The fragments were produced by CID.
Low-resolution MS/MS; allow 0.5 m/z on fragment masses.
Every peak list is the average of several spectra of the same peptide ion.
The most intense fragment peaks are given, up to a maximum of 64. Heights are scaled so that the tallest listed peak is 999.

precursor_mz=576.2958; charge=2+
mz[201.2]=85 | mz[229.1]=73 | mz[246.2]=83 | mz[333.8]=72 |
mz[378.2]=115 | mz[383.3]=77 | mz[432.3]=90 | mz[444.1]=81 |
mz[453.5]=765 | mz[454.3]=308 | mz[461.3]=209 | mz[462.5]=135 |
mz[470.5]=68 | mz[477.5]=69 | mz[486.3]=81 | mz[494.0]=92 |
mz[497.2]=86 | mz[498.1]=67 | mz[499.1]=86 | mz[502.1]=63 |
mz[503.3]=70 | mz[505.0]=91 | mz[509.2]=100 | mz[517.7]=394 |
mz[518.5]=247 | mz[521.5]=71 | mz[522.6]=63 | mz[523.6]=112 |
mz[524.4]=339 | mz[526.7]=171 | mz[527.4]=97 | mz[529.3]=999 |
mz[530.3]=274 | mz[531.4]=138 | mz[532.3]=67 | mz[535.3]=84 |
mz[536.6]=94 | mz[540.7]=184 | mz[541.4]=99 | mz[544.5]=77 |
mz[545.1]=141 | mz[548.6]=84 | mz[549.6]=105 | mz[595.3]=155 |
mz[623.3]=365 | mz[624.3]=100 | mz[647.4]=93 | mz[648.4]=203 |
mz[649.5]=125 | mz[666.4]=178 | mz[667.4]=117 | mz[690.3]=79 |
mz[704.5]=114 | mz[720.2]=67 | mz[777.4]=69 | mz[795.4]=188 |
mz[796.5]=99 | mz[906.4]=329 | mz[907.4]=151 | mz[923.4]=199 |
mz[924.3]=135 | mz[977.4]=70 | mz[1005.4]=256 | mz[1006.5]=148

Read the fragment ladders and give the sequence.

Precursor neutral mass is 1150.577 Da (m/z 576.2958, charge state 2+).

y series read C-terminus first; origin at water plus a proton (19.018):
y2 246.2: +227.2 = a gap (could be A + R, or K/Q + V, or L/I + N, in either order)
y3 432.3: +186.1 = W
y4 529.3: +97.0 = P
y5 666.4: +137.1 = H
y6 795.4: +129.0 = E
y7 923.4: +128.0 = K/Q
From the last y ion up to MH+: 228.2 = a gap (could be D + L/I, or E + V, or M + P, or N + N, in either order)

Reading the b ions from the N-terminus, with a proton (1.007) as the start:
b ion 486.3: +485.3 = an unresolved gap
b ion 623.3: +137.0 = H
b ion 720.2: +96.9 = P
b ion 906.4: +186.2 = W
b ion 1005.4: +99.0 = V
From: last b ion; to: whole peptide (MH+ - H2O); difference: 128.2 = K/Q

Reading, N- to C-terminus: {228.2}(K/Q)EHPWV(K/Q) (unresolved stretches are given as masses).

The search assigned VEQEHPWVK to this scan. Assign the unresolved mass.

- VE: calculated 228.111, observed 228.2
Its calculated mass is 1150.577 Da, and the precursor gives 1150.577.

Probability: 0.99
Annotated peaks:
| m/z | ion |
|---|---|
| 246.2 | y2 |
| 432.3 | y3 |
| 529.3 | y4 |
| 666.4 | y5 |
| 333.8 | y5^2 |
| 795.4 | y6 |
| 923.4 | y7 |
| 526.7 | y8^2 |
| 486.3 | b4 |
| 623.3 | b5 |
| 720.2 | b6 |
| 906.4 | b7 |
| 1005.4 | b8 |
| 503.3 | b8^2 |
| 777.4 | y6-H2O |
| 517.7 | y8-H2O^2 |
| 201.2 | a2 |
| 595.3 | a5 |
| 977.4 | a8 |
| 453.5 | y7-H2O^2 or b7^2 |
| 530.3 | y4 13C |
| 624.3 | b5 13C |
| 796.5 | y6 13C |
| 907.4 | b7 13C |
| 924.3 | y7 13C |
| 1006.5 | b8 13C |